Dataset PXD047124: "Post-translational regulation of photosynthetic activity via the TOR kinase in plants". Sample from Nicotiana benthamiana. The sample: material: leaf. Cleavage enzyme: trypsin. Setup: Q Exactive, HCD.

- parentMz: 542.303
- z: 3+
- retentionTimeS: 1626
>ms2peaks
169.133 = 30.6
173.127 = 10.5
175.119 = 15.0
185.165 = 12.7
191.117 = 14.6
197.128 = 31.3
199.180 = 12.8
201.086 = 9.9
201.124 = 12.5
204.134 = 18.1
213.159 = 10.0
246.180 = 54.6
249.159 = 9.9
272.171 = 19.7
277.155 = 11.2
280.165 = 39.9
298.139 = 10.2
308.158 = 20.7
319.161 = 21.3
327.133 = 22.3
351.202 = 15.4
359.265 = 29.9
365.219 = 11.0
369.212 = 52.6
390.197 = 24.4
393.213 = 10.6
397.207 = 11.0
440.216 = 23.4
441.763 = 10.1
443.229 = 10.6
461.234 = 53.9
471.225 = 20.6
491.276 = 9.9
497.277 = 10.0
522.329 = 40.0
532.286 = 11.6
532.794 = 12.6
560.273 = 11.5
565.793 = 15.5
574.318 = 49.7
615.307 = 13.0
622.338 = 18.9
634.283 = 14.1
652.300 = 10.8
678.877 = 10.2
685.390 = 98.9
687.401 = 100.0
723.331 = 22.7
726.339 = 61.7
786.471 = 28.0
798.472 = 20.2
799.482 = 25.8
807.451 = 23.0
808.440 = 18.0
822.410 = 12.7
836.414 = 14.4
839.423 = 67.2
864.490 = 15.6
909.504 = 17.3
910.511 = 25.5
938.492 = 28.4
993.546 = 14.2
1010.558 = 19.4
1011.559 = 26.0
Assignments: 319.161 [y3]; 390.197 [y4]; 461.234 [y5]; 574.318 [y6]; 687.401 [y7]; 786.471 [y8]; 726.339 [b7]; 839.423 [b8]; 938.492 [b9]; 441.763 [y9-NH3(2+)]; 280.165 [b3-NH3]; 298.139 [int(PAE)]
Candidate: KPAEDGQLVILAAGDK
Chance of being right: 90%
Modifications: none
Calculated monoisotopic mass: 1623.8832 Da
Explained intensity: 32%
Bonds covered: 7 of 15
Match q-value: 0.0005
Stretches of unproven order: K1-Q7, G14-K16